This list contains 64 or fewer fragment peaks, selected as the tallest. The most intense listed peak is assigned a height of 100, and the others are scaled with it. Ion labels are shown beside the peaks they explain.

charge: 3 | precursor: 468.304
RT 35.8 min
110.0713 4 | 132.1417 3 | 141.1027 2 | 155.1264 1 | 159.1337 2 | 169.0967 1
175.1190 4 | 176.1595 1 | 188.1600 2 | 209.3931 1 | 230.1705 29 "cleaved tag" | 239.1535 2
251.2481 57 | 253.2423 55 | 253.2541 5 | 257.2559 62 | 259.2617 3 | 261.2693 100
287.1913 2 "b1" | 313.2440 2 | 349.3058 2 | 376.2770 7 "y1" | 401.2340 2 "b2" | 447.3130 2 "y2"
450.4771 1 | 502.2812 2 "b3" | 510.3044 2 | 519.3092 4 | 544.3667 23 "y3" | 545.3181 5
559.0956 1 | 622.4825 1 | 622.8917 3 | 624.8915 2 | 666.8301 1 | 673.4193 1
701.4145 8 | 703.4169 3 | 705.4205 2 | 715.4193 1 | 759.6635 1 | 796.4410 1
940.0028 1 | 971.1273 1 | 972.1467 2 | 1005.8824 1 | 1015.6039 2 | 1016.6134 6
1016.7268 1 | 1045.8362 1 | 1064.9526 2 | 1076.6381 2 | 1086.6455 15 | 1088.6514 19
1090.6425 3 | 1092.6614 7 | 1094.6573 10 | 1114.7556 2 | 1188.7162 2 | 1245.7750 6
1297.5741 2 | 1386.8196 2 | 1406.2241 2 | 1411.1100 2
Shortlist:
  [TMT6plex]-GNTK[TMT6plex]PAK[TMT6plex] (fairly confident)
Chemical formula: C54[13C]12H114N13[15N]3O16
Calculated monoisotopic mass: 1401.8912 Da
Bonds covered: 6 of 6
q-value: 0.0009
Stretches of unproven order: none

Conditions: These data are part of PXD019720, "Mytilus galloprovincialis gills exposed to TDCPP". Source organism: Mytilus galloprovincialis. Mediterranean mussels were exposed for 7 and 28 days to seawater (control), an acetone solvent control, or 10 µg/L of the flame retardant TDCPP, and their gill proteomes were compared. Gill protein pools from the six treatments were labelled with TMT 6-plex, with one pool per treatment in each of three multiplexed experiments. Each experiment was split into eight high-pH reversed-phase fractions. Sample details: run type: fraction series; material: gills; mixed conditions: control, solvent control (acetone) and TDCPP 10 µg/L at 7 and 28 days; extract: high pH reversed-phase peptide fraction; fraction: fraction 7. Proteins were cut into peptides with trypsin. MS/MS acquired on LTQ Orbitrap Elite.